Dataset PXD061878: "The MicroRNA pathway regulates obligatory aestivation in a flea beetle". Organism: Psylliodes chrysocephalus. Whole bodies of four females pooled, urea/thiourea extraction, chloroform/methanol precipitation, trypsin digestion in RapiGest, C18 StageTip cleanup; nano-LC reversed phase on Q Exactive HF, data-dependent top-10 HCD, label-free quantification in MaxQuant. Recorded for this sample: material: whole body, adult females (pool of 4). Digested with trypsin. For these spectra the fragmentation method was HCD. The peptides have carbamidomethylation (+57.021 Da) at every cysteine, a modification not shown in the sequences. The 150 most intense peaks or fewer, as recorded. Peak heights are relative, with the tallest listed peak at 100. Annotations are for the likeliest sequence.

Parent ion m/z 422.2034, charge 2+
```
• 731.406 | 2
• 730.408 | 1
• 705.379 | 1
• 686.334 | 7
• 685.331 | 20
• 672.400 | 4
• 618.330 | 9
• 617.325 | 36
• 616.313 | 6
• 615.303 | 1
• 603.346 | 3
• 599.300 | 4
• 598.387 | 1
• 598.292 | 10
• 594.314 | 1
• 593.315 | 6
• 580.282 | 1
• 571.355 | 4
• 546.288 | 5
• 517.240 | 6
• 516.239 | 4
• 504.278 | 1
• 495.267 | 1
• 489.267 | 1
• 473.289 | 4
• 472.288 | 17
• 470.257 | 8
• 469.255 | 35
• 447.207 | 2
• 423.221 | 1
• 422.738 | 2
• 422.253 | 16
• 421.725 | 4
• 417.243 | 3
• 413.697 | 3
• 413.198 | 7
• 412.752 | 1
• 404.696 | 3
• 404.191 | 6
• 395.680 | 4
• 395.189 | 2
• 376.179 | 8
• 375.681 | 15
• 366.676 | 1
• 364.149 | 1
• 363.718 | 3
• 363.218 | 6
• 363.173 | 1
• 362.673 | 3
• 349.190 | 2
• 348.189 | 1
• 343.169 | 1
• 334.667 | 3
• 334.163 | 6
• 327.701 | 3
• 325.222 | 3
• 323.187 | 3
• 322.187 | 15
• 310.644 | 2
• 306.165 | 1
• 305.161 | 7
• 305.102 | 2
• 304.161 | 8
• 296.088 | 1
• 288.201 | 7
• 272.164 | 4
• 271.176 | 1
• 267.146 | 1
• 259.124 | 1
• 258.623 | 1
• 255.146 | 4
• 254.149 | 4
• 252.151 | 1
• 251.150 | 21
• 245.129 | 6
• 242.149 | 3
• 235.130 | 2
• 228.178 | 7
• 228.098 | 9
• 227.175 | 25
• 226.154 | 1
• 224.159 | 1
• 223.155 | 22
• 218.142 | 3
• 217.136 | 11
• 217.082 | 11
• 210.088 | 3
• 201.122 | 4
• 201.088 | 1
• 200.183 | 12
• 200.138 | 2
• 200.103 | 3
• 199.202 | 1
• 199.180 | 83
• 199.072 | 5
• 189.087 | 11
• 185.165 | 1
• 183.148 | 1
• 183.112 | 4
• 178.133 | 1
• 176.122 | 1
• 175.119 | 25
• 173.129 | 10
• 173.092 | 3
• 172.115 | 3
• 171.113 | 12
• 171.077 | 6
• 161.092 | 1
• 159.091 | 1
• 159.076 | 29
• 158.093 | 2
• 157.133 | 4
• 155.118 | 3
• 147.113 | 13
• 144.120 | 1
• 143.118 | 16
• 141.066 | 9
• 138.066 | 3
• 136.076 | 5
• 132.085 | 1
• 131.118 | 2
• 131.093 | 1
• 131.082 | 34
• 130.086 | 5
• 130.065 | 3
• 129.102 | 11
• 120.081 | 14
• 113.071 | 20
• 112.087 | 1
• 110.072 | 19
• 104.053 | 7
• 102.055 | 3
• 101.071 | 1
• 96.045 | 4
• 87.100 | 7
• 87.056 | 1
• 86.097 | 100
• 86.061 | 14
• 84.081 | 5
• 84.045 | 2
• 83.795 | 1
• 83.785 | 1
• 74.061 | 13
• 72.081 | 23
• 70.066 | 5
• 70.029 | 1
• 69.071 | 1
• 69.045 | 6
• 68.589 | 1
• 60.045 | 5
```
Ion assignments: {"175.119": "y1", "322.187": "y2", "469.255": "y3", "598.292": "y4", "685.331": "y5", "343.169": "y5 2+", "159.076": "b2", "158.093": "y1-NH3", "580.282": "y4-H2O", "334.163": "y5-H2O 2+", "141.066": "b2-H2O", "228.098": "b3-H2O", "131.082": "a2", "413.198": "precursor-H2O 2+", "364.149": "SEF internal", "60.045": "imm. S", "74.061": "imm. T", "84.045": "imm. E-H2O", "102.055": "imm. E", "112.087": "imm. R-NH3", "120.081": "imm. F", "132.085": "a2 isotope", "176.122": "y1 isotope", "323.187": "y2 isotope", "334.667": "y5-H2O 2+ isotope", "413.697": "precursor-H2O 2+ isotope", "470.257": "y3 isotope", "599.300": "y4 isotope", "686.334": "y5 isotope"}
Call: GTSEFFR
Probability correct: 98%
Theoretical neutral mass: 842.3923 Da
Intensity explained: 25%
Backbone bonds with an ion: 5 of 6
Source protein: Ig-like domain-containing protein (PSYICH_LOCUS12261, A0A9P0GDE6)
Protein positions: 58-64